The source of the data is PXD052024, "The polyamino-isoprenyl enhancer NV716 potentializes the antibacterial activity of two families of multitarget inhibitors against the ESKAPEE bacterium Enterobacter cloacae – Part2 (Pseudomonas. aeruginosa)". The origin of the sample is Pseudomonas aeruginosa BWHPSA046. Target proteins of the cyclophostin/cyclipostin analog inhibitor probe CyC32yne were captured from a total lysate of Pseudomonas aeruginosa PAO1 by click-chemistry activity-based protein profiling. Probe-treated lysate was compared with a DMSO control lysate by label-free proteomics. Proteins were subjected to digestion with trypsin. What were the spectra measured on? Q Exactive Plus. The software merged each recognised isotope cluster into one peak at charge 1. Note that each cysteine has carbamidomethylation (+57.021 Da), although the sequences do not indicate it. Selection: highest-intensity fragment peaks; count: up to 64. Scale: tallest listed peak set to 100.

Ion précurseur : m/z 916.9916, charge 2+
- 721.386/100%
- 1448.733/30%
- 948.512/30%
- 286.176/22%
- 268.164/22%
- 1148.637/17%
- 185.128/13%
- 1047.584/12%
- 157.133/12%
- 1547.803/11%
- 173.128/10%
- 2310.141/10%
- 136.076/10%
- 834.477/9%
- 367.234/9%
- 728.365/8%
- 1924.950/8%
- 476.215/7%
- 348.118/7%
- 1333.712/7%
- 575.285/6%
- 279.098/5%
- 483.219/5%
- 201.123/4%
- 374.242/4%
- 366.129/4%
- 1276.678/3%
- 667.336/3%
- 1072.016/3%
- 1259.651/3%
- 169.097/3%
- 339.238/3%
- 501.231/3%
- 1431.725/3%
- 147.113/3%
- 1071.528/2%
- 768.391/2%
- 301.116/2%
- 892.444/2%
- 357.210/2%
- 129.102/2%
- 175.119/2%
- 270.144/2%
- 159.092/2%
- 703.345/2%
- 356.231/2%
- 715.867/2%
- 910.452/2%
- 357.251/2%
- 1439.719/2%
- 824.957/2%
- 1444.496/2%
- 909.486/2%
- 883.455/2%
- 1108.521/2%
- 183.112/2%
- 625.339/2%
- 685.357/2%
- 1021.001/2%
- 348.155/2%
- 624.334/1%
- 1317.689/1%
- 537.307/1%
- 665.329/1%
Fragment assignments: 129.102: y1-H2O, 136.076: Y immonium, 147.113: y1, 157.133: a2, 173.128: internal TV-CO, 183.112: internal TV-H2O, 185.128: b2, 201.123: internal TV, 268.164: b3-H2O, 286.176: b3, 301.116: internal N(+0.98)GQ, 348.155: internal PSY, 356.231: y3-H2O, 357.210: y3-NH3, 367.234: b4-H2O, 374.242: y3, 476.215: internal PSYQ, 537.307: y4, 575.285: internal PSYQV, 624.334: y5, 667.336: b7-H2O, 685.357: b7, 715.867: y13-H2O 2+, 721.386: y6, 768.391: b8-H2O, 834.477: y7, 948.512: y8, 1047.584: y9, 1148.637: y10, 1259.651: y11-NH3, 1276.678: y11, 1333.712: y12, 1431.725: y13-NH3, 1448.733: y13, 1547.803: y14
Plausible peptides: {"AITVN(+0.98)GQTVNIPSYQVK": 0.99}
Mods: deamidation on N5; Elemental formula: C81H133N21O27; Monoisotopic mass: 1831.9680 Da; Explained intensity: 80%; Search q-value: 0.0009; Protein match: Small ribosomal subunit protein uS4 (rpsD, O52759); Position in protein: 122-138; Organism: Pseudomonas aeruginosa; Measured neutral mass: 1831.969 Da; Residues whose order the peaks leave open: A1-I2, Q15-V16